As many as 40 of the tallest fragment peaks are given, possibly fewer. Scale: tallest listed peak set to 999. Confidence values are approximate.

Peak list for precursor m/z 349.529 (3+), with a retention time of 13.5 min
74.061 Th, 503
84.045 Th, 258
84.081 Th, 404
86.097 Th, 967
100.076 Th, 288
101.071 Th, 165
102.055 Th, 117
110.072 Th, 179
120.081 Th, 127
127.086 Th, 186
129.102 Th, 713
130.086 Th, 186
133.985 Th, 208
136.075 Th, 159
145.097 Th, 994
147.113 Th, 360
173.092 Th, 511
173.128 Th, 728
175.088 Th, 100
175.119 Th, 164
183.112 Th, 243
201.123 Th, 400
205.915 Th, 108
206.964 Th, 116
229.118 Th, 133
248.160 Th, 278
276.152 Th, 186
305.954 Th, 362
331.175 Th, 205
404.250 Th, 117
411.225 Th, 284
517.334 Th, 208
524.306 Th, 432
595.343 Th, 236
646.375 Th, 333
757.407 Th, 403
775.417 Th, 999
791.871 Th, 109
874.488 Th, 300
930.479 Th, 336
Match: ATVEELKEK - firm
Theoretical neutral mass: 1045.5655 Da; Neutral mass: 1045.565 Da; Order taken from the database: A1-T2
Assignments:
m/z 74.06: y1(2+)
m/z 84.05: immonium E-H2O
m/z 84.08: immonium K-NH3
m/z 86.10: immonium L/I
m/z 102.06: immonium E
m/z 129.10: y1-H2O
m/z 130.09: y1-NH3
m/z 145.10: a2
m/z 147.11: y1
m/z 173.09: b2
m/z 173.13: TV-CO internal
m/z 183.11: TV-H2O internal
m/z 201.12: TV internal
m/z 229.12: VE internal
m/z 276.15: y2
m/z 404.25: y3
m/z 517.33: y4
m/z 646.38: y5
m/z 757.41: y6-H2O
m/z 775.42: y6
m/z 874.49: y7

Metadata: Affinity-purification mass spectrometry was used to map physical interactions between 26 SARS-CoV-2 proteins, used as baits, and human host proteins in cultured human cells, to find druggable host factors. Cleaved with trypsin. Spectra were acquired on Q Exactive Plus.